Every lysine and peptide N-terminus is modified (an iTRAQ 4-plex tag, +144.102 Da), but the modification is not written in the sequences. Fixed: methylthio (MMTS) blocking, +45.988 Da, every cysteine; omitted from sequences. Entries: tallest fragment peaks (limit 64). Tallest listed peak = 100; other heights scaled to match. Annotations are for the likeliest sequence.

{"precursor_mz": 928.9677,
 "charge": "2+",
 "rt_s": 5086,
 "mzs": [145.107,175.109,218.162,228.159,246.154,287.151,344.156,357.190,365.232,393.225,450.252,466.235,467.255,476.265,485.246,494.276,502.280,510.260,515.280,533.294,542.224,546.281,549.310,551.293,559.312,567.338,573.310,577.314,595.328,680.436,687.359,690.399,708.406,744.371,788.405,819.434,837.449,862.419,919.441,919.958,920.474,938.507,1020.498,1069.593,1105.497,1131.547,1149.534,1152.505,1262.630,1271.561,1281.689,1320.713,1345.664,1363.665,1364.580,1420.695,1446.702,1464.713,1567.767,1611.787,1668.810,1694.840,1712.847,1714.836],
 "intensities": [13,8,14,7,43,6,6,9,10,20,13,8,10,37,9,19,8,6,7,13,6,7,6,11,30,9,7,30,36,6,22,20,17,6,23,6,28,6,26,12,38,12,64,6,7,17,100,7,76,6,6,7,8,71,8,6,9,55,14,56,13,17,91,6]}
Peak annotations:
y4 502.280
y5 +A 573.310
y6 +N 687.359
y7 +T 788.405
y8 +M 919.441
y9 +T 1020.498
y10 +E 1149.534
y11 +L 1262.630
y12 +T 1363.665
y13 +T 1464.713
b1 +T 246.154
b2 +F 393.225
b3 +T 494.276
b4 +T 595.328
b5 +L 708.406
b6 +E 837.449
b7 +T 938.507
b13 1611.787
y3-NH3 357.190
y4-NH3 485.246
y12-H2O 1345.664
y13-H2O 1446.702
b3-H2O 476.265
b4-H2O 577.314
b5-H2O 690.399
b6-H2O 819.434
b7-H2O 920.474
a1 218.162
a2 365.232
precursor-H2O++ 919.958
Best hit: TFTTLETMTNAQQAR (almost certain, 99%)
Elemental formula: C75[13C]3H129N22[15N]O27S; Calculated mass: 1855.9220 Da; Share of listed intensity explained: 69%; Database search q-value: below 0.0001; From protein: Glucose-6-phosphate isomerase (pgi, B7J9B5); Protein's organism: Acidithiobacillus ferrooxidans

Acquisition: The sample was taken from Acidithiobacillus ferrooxidans ATCC 53993. Conditions of this sample: strain: ATCC 53993; material: cells; itraq mix: control (114), adapted to 100 mM CdSO4 (115), 60 min shock in 75 mM CdSO4 (116). The peptides result from digestion with trypsin. The mass spectrometer used for acquisition was TripleTOF 5600.